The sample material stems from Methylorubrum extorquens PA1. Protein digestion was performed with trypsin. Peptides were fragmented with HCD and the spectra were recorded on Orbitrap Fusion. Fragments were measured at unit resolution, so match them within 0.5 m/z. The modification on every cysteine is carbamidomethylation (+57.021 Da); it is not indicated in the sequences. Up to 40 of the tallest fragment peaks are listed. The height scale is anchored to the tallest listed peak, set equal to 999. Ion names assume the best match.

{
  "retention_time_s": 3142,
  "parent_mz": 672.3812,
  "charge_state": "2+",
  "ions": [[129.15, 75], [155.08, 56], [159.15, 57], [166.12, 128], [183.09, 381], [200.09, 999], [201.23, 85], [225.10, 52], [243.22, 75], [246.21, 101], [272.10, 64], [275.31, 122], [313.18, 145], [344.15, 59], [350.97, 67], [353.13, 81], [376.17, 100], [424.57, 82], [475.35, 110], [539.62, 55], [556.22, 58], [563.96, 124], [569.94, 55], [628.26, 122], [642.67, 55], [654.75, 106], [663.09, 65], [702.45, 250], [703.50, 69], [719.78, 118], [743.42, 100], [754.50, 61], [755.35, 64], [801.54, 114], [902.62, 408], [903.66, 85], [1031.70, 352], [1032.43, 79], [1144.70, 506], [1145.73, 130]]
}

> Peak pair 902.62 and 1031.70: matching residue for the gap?
The peaks are 129.08 apart, matching glutamate (E) with residue mass 129.04.

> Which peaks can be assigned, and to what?
275.31 [y3+], 376.17 [y4+], 475.35 [y5+], 702.45 [y7+], 801.54 [y8+], 902.62 [y9+], 1031.70 [y10+], 1144.70 [y11+], 200.09 [b2+], 313.18 [b3+], 129.15 [y1-H2O+], 563.96 [y11-H2O++], 183.09 [b2-NH3+], 703.50 [y7+ 13C], 903.66 [y9+ 13C], 1145.73 [y11+ 13C]

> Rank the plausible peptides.
AQLETVNLVTGAK (confident)

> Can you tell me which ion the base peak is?
The ion observed at m/z 200.09 is b2+. It represents the first 2 residues (AQ), charge 1+.

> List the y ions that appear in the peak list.
y3, y4, y5, y7, y8, y9, y10 and y11.

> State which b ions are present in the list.
b2 and b3.